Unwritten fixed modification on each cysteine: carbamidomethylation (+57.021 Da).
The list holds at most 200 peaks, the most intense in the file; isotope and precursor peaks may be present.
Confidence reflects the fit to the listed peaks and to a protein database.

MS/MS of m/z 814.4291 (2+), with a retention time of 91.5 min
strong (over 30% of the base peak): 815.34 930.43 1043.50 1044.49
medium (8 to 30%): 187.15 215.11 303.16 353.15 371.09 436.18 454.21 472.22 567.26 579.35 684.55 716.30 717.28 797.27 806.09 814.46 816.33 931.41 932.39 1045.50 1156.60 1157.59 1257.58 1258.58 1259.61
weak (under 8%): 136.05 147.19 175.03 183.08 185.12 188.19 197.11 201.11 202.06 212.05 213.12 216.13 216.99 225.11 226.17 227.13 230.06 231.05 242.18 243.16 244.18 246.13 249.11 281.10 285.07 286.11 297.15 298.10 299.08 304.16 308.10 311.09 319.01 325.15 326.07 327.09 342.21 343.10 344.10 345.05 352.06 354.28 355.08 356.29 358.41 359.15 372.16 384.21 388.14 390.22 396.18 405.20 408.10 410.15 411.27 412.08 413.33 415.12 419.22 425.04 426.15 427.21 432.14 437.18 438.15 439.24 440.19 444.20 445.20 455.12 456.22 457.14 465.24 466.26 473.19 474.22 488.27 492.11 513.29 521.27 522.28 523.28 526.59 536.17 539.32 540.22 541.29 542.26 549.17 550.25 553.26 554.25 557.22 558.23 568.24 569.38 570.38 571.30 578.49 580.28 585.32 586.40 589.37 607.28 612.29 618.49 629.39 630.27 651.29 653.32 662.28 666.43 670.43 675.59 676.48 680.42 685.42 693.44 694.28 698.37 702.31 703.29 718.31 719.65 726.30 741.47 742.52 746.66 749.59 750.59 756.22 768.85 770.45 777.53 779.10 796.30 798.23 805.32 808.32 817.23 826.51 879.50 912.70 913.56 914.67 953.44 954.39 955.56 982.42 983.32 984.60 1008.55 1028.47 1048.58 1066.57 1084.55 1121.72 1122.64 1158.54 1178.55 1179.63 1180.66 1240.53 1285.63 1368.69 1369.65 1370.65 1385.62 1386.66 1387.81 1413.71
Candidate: ELQTLIDVHFEQR
ID confidence: 0.99
PTMs: none; Error: +4.3 ppm; Explained intensity: 37%; Backbone bonds with an ion: 10 of 12; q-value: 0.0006; Termini: one end was not made by the enzyme; Residues whose order the peaks leave open: E1-L2, D7-V8
Peaks accounted for: 175.03 y1; 303.16 y2; 432.14 y3; 579.35 y4; 716.30 y5; 930.43 y7; 1043.50 y8; 522.28 y8^2; 1156.60 y9; 1257.58 y10; 629.39 y10^2; 1385.62 y11; 693.44 y11^2; 243.16 b2; 371.09 b3; 472.22 b4; 585.32 b5; 286.11 y2-NH3; 1368.69 y11-NH3; 225.11 b2-H2O; 353.15 b3-H2O; 454.21 b4-H2O; 567.26 b5-H2O; 680.42 b6-H2O; 1178.55 b10-H2O; 1179.63 b10-NH3; 215.11 a2; 343.10 a3; 444.20 a4; 372.16 b3 isotope; 473.19 b4 isotope; 580.28 y4 isotope; 586.40 b5 isotope; 717.28 y5 isotope; 1044.49 y8 isotope; 1180.66 b10-NH3 isotope; 1369.65 y11-NH3 isotope; 1386.66 y11 isotope

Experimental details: Taxonomy: Homo sapiens. Sample conditions: material: skeletal muscle biopsy; clinical group: healthy (no neuromuscular disorder); extract: whole tissue protein lysate, tryptic digest. Protease: trypsin. Instrument: Orbitrap Fusion Lumos, HCD. The fragment scans are low resolution (about ±0.5 m/z).